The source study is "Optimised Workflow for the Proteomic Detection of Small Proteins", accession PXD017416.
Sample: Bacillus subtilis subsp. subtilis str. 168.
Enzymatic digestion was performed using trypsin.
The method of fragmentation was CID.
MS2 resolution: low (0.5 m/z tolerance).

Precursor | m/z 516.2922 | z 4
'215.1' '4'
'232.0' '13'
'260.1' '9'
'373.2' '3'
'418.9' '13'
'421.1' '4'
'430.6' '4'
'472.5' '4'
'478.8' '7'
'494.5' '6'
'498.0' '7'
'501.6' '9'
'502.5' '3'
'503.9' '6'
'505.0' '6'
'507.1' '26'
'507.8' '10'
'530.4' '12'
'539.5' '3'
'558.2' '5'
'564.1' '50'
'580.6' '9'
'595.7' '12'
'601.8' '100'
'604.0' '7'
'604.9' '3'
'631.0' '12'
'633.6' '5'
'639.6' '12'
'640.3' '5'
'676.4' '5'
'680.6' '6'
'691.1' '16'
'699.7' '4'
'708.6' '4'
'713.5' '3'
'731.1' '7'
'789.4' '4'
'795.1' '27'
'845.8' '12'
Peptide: C[+57.0215]VITGATVTHGEPPRLLLK
Assignment confidence: very strong
Competing matches: nothing close
Modified residues: carbamidomethylation on C1
Chemical formula: C91H156N26O26S
Calculated monoisotopic mass: 2061.1405 Da
Matched intensity: 62%
Taxon: Bacillus subtilis
Precursor neutral mass: 2061.140 Da
Residues whose order the peaks leave open: C1-T4, G5-A6, H10-E12, P13-L18
Fragment matches: 232.0 [a2], 260.1 [y2 or b2], 418.9 [y7^2], 530.4 [y15^3], 564.1 [y16^3 or b16^3], 580.6 [y10^2], 601.8 [y17^3 or b17^3], 631.0 [y11^2], 639.6 [b18^3], 680.6 [y12^2], 731.1 [y13^2], 795.1 [y15^2], 845.8 [y16^2 or b16^2]